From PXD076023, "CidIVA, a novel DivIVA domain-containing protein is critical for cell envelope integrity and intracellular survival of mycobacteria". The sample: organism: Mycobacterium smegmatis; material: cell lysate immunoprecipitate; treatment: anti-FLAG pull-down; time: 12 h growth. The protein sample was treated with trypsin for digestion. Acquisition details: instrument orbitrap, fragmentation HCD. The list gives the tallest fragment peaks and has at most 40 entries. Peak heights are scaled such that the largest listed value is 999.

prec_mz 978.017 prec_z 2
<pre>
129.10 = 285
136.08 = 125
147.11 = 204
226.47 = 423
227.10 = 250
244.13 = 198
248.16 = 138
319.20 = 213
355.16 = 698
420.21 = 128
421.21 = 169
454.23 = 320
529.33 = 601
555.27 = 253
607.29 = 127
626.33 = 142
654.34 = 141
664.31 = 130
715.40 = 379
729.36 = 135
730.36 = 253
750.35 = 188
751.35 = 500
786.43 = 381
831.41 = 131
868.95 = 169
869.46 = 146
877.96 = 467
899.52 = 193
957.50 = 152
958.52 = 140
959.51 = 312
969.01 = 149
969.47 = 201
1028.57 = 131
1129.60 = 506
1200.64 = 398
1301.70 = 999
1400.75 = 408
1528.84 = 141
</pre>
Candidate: LSPEQVTATELAGEPITAK
Assignment confidence: 99%
Molecular formula: C85H143N21O31 | Matched intensity: 67% | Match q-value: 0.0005 | Order taken from the database: L1-S2, P3-E4, G13-E14, P15-I16, T17-A18
Ions assigned: 147.11 (y_1), 319.20 (y_3), 529.33 (y_5), 715.40 (y_7), 786.43 (y_8), 899.52 (y_9), 1028.57 (y_10), 1129.60 (y_11), 1200.64 (y_12), 1301.70 (y_13), 1400.75 (y_14), 1528.84 (y_15), 877.96 (y_17^2), 555.27 (b_5), 654.34 (b_6), 129.10 (y_1-18), 868.95 (y_17-18^2), 869.46 (y_17-17^2), 969.01 (precursor-18^2), 227.10 (PE internal), 355.16 (PEQ internal), 454.23 (PEQV internal)